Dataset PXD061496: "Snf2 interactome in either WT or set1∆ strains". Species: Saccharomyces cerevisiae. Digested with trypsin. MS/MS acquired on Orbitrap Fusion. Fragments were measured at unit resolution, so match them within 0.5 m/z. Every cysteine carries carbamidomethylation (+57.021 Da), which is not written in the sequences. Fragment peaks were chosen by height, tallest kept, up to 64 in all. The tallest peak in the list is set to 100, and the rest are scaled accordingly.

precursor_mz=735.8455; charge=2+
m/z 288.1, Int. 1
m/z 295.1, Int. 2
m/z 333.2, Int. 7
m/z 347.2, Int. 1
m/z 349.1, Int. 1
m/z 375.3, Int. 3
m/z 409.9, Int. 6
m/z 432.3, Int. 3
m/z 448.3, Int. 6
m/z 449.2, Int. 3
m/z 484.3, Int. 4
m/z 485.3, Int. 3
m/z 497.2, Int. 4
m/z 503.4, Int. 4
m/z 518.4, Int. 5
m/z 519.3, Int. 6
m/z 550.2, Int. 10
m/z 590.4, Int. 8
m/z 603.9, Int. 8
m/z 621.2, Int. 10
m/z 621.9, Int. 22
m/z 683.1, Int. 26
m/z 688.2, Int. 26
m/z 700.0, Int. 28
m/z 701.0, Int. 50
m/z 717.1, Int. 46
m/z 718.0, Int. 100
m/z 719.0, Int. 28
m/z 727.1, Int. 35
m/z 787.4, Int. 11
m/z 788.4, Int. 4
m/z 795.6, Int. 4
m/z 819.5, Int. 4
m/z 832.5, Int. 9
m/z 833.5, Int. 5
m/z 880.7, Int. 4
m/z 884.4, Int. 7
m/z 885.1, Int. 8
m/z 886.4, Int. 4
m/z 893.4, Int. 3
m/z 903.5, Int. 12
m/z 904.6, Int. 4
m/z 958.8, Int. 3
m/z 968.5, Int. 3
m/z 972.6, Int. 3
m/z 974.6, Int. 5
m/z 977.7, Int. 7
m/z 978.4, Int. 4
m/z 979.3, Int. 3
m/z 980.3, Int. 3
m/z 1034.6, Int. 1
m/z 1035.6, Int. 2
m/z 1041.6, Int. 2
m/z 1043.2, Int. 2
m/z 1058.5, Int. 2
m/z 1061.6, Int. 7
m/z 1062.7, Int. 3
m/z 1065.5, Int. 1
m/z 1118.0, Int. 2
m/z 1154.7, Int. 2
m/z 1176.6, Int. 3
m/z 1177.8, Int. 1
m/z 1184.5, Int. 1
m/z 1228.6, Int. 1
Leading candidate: [+27.9949]-EHDSAASLEQSLR (good, 85%); anything else (speculative, 15%)
Modified residues: formylation on the N-terminus; Formula: C59H95N19O25; Monoisotopic mass: 1469.6747 Da; Precursor error: +1.2 ppm; Explained intensity: 20%; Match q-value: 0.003; From protein: V-type proton ATPase subunit C (VMA5, P31412); Position in protein: 273-285; Organism: Saccharomyces cerevisiae; Observed mass: 1469.676 Da; Stretches of unproven order: E1-H2, S7-E9, S11-R13
Peak labels:
m/z 288.1, Int. 1 none
m/z 295.1, Int. 2 b2
m/z 333.2, Int. 7 none
m/z 347.2, Int. 1 none
m/z 349.1, Int. 1 none
m/z 375.3, Int. 3 y3
m/z 409.9, Int. 6 none
m/z 432.3, Int. 3 none
m/z 448.3, Int. 6 none
m/z 449.2, Int. 3 none
m/z 484.3, Int. 4 none
m/z 485.3, Int. 3 none
m/z 497.2, Int. 4 b4
m/z 503.4, Int. 4 y4
m/z 518.4, Int. 5 none
m/z 519.3, Int. 6 none
m/z 550.2, Int. 10 b5-18
m/z 590.4, Int. 8 none
m/z 603.9, Int. 8 none
m/z 621.2, Int. 10 b6-18
m/z 621.9, Int. 22 none
m/z 683.1, Int. 26 none
m/z 688.2, Int. 26 none
m/z 700.0, Int. 28 none
m/z 701.0, Int. 50 none
m/z 717.1, Int. 46 none
m/z 718.0, Int. 100 none
m/z 719.0, Int. 28 none
m/z 727.1, Int. 35 p-18^2
m/z 787.4, Int. 11 none
m/z 788.4, Int. 4 none
m/z 795.6, Int. 4 none
m/z 819.5, Int. 4 none
m/z 832.5, Int. 9 y7
m/z 833.5, Int. 5 y7 isotope
m/z 880.7, Int. 4 none
m/z 884.4, Int. 7 none
m/z 885.1, Int. 8 none
m/z 886.4, Int. 4 none
m/z 893.4, Int. 3 none
m/z 903.5, Int. 12 y8
m/z 904.6, Int. 4 y8 isotope
m/z 958.8, Int. 3 none
m/z 968.5, Int. 3 b9
m/z 972.6, Int. 3 none
m/z 974.6, Int. 5 y9
m/z 977.7, Int. 7 none
m/z 978.4, Int. 4 none
m/z 979.3, Int. 3 none
m/z 980.3, Int. 3 none
m/z 1034.6, Int. 1 none
m/z 1035.6, Int. 2 none
m/z 1041.6, Int. 2 none
m/z 1043.2, Int. 2 none
m/z 1058.5, Int. 2 none
m/z 1061.6, Int. 7 y10
m/z 1062.7, Int. 3 y10 isotope
m/z 1065.5, Int. 1 none
m/z 1118.0, Int. 2 none
m/z 1154.7, Int. 2 none
m/z 1176.6, Int. 3 y11
m/z 1177.8, Int. 1 y11 isotope
m/z 1184.5, Int. 1 none
m/z 1228.6, Int. 1 none